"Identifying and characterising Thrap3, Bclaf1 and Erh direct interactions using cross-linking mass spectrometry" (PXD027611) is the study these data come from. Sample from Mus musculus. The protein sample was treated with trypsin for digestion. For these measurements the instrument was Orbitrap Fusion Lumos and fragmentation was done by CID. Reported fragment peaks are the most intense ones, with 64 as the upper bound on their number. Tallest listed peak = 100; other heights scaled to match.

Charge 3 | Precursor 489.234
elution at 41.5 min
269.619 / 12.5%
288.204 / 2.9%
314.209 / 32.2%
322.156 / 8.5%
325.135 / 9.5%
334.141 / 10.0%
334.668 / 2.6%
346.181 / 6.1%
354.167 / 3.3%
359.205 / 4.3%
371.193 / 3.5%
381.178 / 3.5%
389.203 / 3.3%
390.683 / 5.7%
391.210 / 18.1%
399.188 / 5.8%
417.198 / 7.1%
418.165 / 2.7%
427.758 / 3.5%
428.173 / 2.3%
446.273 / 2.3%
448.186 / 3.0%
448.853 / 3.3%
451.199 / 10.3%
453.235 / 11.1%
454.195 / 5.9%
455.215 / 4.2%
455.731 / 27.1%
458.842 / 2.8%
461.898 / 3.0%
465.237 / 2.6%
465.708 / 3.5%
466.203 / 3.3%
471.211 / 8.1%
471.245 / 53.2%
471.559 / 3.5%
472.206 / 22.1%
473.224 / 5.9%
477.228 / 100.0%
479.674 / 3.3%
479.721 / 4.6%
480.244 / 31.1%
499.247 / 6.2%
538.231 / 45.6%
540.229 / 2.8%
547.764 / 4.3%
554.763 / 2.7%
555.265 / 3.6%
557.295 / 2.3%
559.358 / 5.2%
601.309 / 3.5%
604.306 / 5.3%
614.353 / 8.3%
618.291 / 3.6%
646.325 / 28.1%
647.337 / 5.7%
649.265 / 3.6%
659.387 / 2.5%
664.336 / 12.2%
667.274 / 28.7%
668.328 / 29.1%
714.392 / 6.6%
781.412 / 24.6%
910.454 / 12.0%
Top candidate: EELKDALESEM[Oxidation]R 99%
PTMs: oxidation on M11 | Chemical formula: C59H100N16O25S | Theoretical neutral mass: 1464.6766 Da | Matched intensity: 39% | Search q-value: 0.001 | Protein's organism: Mus musculus
Ion assignments: 269.619: y4++ | 322.156: y2 | 325.135: y5-H2O++ | 334.141: y5++ | 334.668: b6-H2O++ | 354.167: b3-H2O | 390.683: y6++ | 391.210: b7-H2O++ | 417.198: y7-H2O++ | 451.199: y3 | 455.731: b8-H2O++ | 499.247: b9-H2O++ | 538.231: y4 | 547.764: y9++ | 604.306: y10++ | 649.265: y5-H2O | 667.274: y5 | 668.328: b6-H2O | 781.412: b7-H2O | 910.454: b8-H2O